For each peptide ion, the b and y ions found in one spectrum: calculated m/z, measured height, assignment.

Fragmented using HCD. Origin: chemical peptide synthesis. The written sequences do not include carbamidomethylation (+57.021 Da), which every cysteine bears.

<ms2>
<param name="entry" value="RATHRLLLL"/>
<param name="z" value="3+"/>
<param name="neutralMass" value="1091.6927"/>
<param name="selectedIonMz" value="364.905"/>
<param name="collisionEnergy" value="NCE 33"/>
<mzs>132.102 228.146 233.630 245.186 311.680 329.193 368.222 424.764 466.252 481.306 627.455 848.521</mzs>
<intensities>260 200 20 40 999 30 519 609 60 90 20 20</intensities>
<ion>"y1" "b2" "b4²⁺" "y2" "b5²⁺" "b3" "b6²⁺" "b7²⁺" "b4" "b8²⁺" "y5" "b7"</ion>
</ms2>

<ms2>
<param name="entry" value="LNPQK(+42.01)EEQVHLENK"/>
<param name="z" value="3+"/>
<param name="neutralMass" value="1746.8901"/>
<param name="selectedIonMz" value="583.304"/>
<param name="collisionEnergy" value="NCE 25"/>
<mzs>228.134 261.156 503.282 563.280 640.341 648.333 712.362 760.889 817.910 1295.659</mzs>
<intensities>160 20 10 20 10 40 20 999 30 10</intensities>
<ion>"b2" "y2" "y4" "y9²⁺" "y5" "y10²⁺" "y11²⁺" "y12²⁺" "y13²⁺" "y10"</ion>
</ms2>

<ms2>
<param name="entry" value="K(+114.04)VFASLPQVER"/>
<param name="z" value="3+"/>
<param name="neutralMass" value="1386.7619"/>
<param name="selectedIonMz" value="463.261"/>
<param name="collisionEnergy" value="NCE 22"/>
<mzs>175.119 304.162 314.674 324.179 342.214 371.216 403.230 489.282 531.289 560.319 628.341 647.351 760.435 828.457</mzs>
<intensities>10 20 999 10 10 20 80 10 90 20 619 280 290 10</intensities>
<ion>"y1" "y2" "y5²⁺" "b5²⁺" "b2" "y6²⁺" "y3" "b3" "y4" "b4" "y5" "b5" "b6" "y7"</ion>
</ms2>

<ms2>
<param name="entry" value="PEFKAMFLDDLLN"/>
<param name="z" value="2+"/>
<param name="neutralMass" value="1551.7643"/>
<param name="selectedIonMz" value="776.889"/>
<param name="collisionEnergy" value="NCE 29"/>
<mzs>133.061 227.103 246.145 374.171 482.752 540.265 573.303 597.779 654.321 704.344 851.412 964.496 1079.523 1194.550 1307.634</mzs>
<intensities>230 260 300 130 70 90 100 999 180 100 100 70 90 310 300</intensities>
<ion>"y1" "b2" "y2" "b3" "b8²⁺" "b9²⁺" "b5" "b10²⁺" "b11²⁺" "b6" "b7" "b8" "b9" "b10" "b11"</ion>
</ms2>

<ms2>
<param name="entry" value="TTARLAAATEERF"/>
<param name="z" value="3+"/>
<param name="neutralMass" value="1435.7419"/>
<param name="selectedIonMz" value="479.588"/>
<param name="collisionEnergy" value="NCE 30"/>
<mzs>166.086 203.103 215.624 226.119 272.166 307.685 322.187 341.164 343.203 430.241 451.230 543.325 580.273 614.362 617.831 668.354 681.320 685.399 752.357 756.436 823.394 857.484 894.432 1007.516</mzs>
<intensities>30 290 20 80 30 110 120 190 110 60 539 70 649 330 999 579 809 649 370 370 180 40 30 30</intensities>
<ion>"y1" "b2" "b4²⁺" "y3²⁺" "b5²⁺" "b6²⁺" "y2" "y5²⁺" "b7²⁺" "b4" "y3" "b5" "y4" "b6" "y11²⁺" "y12²⁺" "y5" "b7" "y6" "b8" "y7" "b9" "y8" "y9"</ion>
</ms2>

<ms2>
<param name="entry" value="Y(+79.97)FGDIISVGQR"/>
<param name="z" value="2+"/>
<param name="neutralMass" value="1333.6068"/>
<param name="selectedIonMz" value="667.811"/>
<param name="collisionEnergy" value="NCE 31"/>
<mzs>175.119 303.178 360.199 391.105 448.127 459.267 546.299 563.154 659.383 676.238 772.468 789.322 887.495 944.516 1091.584</mzs>
<intensities>100 20 410 360 70 160 999 270 779 130 360 40 180 969 40</intensities>
<ion>"y1" "y2" "y3" "b2" "b3" "y4" "y5" "b4" "y6" "b5" "y7" "b6" "y8" "y9" "y10"</ion>
</ms2>